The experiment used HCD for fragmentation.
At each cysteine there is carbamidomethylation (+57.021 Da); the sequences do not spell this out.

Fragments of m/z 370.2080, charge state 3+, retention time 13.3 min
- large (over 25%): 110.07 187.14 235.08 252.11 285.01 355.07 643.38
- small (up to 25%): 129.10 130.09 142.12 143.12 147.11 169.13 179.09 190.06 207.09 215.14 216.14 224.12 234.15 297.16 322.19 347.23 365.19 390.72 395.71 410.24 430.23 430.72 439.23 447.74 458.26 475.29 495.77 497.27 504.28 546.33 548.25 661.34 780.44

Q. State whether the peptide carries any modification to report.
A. Nope.

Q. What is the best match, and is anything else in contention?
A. TINHPAQLSK
P(correct): 99%

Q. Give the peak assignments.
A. 147.11 (y(1)); 234.15 (y(2)); 347.23 (y(3)); 475.29 (y(4)); 546.33 (y(5)); 643.38 (y(6)); 322.19 (y(6)^2); 780.44 (y(7)); 390.72 (y(7)^2); 447.74 (y(8)^2); 504.28 (y(9)^2); 215.14 (b(2)); 129.10 (y(1)-H2O); 130.09 (y(1)-NH3); 216.14 (y(2)-H2O); 458.26 (y(4)-NH3); 439.23 (y(8)-NH3^2); 495.77 (y(9)-NH3^2); 187.14 (a(2)); 224.12 (NH-CO internal); 252.11 (NH internal); 297.16 (PAQ internal); 365.19 (INH internal); 410.24 (PAQL internal); 497.27 (PAQLS internal); 110.07 (immonium H)

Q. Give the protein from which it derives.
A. Voltage-dependent L-type calcium channel subunit beta-1 (CACNB1, Q02641), residues 325 to 334; it is shared, with other genes numbering 1.

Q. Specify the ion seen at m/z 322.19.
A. The peak at m/z 322.19 is the ion y(6)^2, which here means the last 6 residues (PAQLSK), charge 2+.